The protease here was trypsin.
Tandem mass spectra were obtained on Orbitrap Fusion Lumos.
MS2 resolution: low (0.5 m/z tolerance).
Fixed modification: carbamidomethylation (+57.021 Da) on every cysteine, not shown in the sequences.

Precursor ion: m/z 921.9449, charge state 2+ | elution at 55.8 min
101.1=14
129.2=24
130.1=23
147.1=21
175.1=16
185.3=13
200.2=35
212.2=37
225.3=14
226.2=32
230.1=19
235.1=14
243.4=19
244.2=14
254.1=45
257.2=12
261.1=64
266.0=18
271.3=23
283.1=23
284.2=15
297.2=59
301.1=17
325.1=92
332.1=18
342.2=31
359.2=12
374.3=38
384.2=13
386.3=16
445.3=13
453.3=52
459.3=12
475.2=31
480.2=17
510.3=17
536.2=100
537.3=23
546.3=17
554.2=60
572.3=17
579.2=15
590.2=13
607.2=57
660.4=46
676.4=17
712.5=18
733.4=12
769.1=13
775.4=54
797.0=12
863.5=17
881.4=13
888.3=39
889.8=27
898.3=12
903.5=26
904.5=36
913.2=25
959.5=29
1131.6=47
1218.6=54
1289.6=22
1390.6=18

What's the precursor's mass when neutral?
The expression (m/z − 1.00728) × 2 evaluates to 1841.875 Da.

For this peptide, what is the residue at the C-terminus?
Residue: lysine (K).

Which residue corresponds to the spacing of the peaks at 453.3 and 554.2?
gap=100.9; residue=threonine (T); residue mass=101.0

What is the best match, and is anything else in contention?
{"(-17.03)-QAAAQTASGDALDNATLNK": "99%"}

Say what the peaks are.
y1-H2O 129.2, y1 147.1, a3 226.2, b3 254.1, y2 261.1, a4 297.2, b4 325.1, y3 374.3, b5 453.3, y4 475.2, y9 2+ 480.2, b6-H2O 536.2, y5 546.3, b6 554.2, b7-H2O 607.2, y6 660.4, y7 775.4, y8 888.3, prec-H2O 2+ 913.2, y9 959.5, y11 1131.6, y12 1218.6, y13 1289.6, y14 1390.6

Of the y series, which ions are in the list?
y1, y2, y3, y4, y5, y6, y7, y8, y9, y11, y12, y13 and y14.

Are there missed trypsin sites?
No site was missed.

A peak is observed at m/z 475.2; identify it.
m/z 475.2 is identified as y4, representing the last 4 residues (TLNK), charge 1+.